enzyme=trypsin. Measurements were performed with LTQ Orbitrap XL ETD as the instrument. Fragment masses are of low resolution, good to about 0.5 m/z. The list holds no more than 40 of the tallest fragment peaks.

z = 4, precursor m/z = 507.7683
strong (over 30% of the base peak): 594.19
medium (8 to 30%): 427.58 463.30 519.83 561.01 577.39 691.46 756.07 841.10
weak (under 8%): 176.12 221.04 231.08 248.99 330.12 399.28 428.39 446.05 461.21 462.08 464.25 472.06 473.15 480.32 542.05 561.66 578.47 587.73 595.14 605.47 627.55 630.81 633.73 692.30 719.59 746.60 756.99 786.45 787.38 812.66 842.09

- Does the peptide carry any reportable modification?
  No, there is none to report.

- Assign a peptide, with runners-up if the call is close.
  1) FTVGLEDLDLAGHSELRR - 99%

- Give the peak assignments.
  594.19 = y16(3+); 561.01 = y15(3+); 577.39 = y10(2+); 756.07 = y13(2+); 463.30 = y8(2+); 841.10 = y15(2+); 519.83 = y9(2+); 691.46 = y12(2+); 221.04 = a2; 248.99 = b2; 231.08 = b2-18; 812.66 = y14(2+)

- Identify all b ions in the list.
  b2.

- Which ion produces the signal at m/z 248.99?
  Peak m/z 248.99 -> b2: the first 2 residues (FT), charge 1+.

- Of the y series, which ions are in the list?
  y8, y9, y10, y12, y13, y14, y15 and y16.